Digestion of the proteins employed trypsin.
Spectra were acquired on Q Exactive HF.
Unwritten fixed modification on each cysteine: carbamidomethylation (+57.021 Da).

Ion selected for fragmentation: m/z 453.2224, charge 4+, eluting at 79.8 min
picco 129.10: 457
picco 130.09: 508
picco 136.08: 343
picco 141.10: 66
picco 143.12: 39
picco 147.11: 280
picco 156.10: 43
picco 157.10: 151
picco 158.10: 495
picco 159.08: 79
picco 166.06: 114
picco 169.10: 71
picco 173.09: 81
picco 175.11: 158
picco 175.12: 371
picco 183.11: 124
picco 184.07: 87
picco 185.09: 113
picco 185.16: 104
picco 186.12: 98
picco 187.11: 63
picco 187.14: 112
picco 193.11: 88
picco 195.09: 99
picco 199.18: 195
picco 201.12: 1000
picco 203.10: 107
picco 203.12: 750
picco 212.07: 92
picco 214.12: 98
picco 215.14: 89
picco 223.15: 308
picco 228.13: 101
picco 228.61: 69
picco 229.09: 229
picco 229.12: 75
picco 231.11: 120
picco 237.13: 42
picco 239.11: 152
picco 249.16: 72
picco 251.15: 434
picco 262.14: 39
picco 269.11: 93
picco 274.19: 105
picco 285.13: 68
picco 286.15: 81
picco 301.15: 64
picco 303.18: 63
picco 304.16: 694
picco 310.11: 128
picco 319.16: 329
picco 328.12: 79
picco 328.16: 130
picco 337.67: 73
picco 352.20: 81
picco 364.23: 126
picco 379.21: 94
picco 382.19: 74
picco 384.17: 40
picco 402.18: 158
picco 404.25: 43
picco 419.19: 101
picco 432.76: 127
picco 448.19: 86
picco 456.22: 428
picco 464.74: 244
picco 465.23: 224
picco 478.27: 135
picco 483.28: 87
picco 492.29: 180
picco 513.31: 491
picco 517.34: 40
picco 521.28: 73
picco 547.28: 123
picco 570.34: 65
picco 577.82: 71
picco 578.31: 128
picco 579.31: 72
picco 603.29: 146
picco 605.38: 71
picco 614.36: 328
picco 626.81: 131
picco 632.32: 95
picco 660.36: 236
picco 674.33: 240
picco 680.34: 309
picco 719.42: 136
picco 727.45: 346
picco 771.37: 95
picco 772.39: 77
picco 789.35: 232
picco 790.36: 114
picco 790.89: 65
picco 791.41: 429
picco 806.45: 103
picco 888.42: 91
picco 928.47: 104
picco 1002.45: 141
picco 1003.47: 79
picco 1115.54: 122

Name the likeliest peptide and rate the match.
#1 MVNNVHLNVDAFHGDK	very strong, 99%

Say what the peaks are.
y1-H2O: 129.10
y1-NH3: 130.09
y1: 147.11
a2: 203.12
y4++: 228.61
b2: 231.11
y2: 262.14
y3-H2O: 301.15
internal-HGD: 310.11
y3: 319.16
internal-VNN: 328.16
y6++: 337.67
y4: 456.22
y5: 603.29
y11++: 626.81
y6: 674.33
y7: 789.35
y8: 888.42
y9: 1002.45
y10: 1115.54

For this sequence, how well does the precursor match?
theoretical_mz=453.2230; error=-1.3 ppm.

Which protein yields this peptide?
Ricin B lectin domain-containing protein (LOC100783843, I1N859), residues 267 to 282; the same sequence is also encoded elsewhere (other genes: 3).

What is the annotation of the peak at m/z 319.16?
That's y3 at m/z 319.16, in other words the last 3 residues (GDK), charge 1+.